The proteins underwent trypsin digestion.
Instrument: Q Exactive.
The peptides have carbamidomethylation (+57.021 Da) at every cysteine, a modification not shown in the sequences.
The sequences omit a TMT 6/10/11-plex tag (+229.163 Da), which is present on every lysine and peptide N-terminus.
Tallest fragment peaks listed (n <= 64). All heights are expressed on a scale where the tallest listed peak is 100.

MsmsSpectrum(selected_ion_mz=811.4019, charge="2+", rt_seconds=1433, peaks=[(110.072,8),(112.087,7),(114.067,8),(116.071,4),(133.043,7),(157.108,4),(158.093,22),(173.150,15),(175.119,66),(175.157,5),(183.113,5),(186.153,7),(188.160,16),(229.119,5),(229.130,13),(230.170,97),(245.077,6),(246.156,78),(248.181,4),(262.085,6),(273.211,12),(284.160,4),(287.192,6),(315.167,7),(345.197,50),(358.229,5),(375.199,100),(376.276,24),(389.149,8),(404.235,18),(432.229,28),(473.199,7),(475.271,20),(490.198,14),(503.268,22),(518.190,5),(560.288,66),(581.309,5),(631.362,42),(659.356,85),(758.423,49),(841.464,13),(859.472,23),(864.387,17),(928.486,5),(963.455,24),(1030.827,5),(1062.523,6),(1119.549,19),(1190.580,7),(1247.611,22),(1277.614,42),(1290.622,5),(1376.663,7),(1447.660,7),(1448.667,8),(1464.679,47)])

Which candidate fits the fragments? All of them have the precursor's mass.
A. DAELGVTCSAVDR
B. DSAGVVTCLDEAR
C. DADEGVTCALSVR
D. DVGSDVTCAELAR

B - DSAGVVTCLDEAR.

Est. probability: 0.99
Peak identities: 375.199 y3 | 230.170 tag ion | 659.356 b5 | 246.156 y2 | 560.288 b4 | 175.119 y1 | 345.197 b1 | 758.423 b6 | 631.362 a5 | 1277.614 y12 | 432.229 b2 | 963.455 y8 | 859.472 b7 | 503.268 b3 | 158.093 y1-NH3 | 1247.611 b10 | 475.271 a3 | 1119.549 y10 | 404.235 a2 | 864.387 y7 | 490.198 int TCLD | 841.464 b7-H2O | 229.130 y2-NH3 | 389.149 int CLD | 473.199 y4-NH3 | 133.043 imm. C(cam) | 1190.580 y11 | 1376.663 b11 | 315.167 int SAGV | 112.087 imm. R-NH3 | 262.085 int TC | 245.077 int DE | 1062.523 y9 | 229.119 int LD | 518.190 int CLDE | 157.108 y1-H2O